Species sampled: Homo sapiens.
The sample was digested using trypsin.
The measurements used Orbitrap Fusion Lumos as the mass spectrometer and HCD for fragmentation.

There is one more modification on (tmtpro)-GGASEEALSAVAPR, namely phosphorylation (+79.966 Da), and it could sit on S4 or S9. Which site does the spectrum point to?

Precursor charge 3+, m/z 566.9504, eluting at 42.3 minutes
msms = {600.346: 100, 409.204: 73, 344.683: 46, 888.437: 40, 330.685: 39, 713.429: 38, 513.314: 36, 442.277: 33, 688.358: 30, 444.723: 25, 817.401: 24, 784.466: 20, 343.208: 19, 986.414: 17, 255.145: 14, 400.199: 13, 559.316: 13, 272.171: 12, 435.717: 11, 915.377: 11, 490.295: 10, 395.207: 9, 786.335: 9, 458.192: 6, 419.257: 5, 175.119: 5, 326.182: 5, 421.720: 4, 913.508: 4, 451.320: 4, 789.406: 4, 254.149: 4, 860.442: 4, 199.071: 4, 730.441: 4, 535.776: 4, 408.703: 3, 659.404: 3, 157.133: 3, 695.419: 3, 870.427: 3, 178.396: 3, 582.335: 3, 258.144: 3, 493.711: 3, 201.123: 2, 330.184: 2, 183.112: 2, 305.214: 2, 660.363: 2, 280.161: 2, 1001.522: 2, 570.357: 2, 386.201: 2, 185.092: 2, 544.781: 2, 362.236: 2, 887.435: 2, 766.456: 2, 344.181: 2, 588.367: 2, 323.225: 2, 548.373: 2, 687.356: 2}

There is a fit between y6 at 600.346, y7 at 713.429 and y8 at 784.466 and S4, and none between y6 at 600.346, y7 at 713.429 and y8 at 784.466 and S9. The modification is assigned to S4: (tmtpro)-GGAS(ph)EEALSAVAPR.

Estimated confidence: 99%
Matched peaks: y6 at 600.346 | b7-H3PO4 at 888.437 | y7 at 713.429 | y5 at 513.314 | y4 at 442.277 | b5-H3PO4 at 688.358 | b6-H3PO4 at 817.401 | y8 at 784.466 | y3 at 343.208 | b7 at 986.414 | y2-NH3 at 255.145 | b4-H3PO4 at 559.316 | y2 at 272.171 | b6 at 915.377 | b3 at 490.295 | b5 at 786.335 | b2 at 419.257 | y1 at 175.119 | y3-NH3 at 326.182 | y9 at 913.508 | y7-H2O at 695.419 | y6-H2O at 582.335 | internal SAV at 258.144 | internal LS at 201.123 | internal LS-H2O at 183.112 | intact tag at 305.214 | b8-H3PO4 at 1001.522 | b1 at 362.236 | y8-H2O at 766.456